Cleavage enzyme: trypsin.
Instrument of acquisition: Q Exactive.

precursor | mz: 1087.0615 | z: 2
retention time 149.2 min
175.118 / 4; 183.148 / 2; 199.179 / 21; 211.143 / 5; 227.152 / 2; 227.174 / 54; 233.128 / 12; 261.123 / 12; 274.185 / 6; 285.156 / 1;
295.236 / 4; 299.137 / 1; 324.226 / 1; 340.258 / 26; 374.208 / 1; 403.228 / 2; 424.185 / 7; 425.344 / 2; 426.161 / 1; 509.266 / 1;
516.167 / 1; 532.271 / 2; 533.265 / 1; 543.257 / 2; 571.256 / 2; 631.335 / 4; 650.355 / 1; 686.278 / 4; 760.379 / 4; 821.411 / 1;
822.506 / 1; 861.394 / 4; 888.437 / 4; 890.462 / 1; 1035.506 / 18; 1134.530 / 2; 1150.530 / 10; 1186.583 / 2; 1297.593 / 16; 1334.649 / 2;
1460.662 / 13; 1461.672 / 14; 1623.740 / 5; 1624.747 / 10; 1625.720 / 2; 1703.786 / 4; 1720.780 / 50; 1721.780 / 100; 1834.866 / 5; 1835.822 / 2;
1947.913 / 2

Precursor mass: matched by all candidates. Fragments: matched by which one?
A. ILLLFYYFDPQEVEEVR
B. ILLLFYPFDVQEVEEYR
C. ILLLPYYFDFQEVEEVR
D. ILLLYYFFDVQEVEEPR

Which one? C, ILLLPYYFDFQEVEEVR. Count of matched b and y ions: 10 for A, 4 for B, 14 for C and 4 for D.

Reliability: 99%
Assigned peaks: 1721.780 = y13 isotope | 227.174 = b2 | 1720.780 = y13 | 340.258 = b3 | 199.179 = a2 | 1035.506 = y8 | 1297.593 = y10 | 1461.672 = y11 isotope | 1460.662 = y11 | 233.128 = internal PY-CO | 261.123 = internal PY | 1150.530 = y9 | 424.185 = internal PYY | 274.185 = y2 | 211.143 = internal LP | 888.437 = y7 | 760.379 = y6 | 686.278 = internal PYYFD | 175.118 = y1 | 631.335 = y5 | 403.228 = y3 | 532.271 = y4 | 183.148 = internal LP-CO | 571.256 = internal PYYF | 426.161 = internal YFD | 374.208 = internal LPY | 324.226 = internal LLP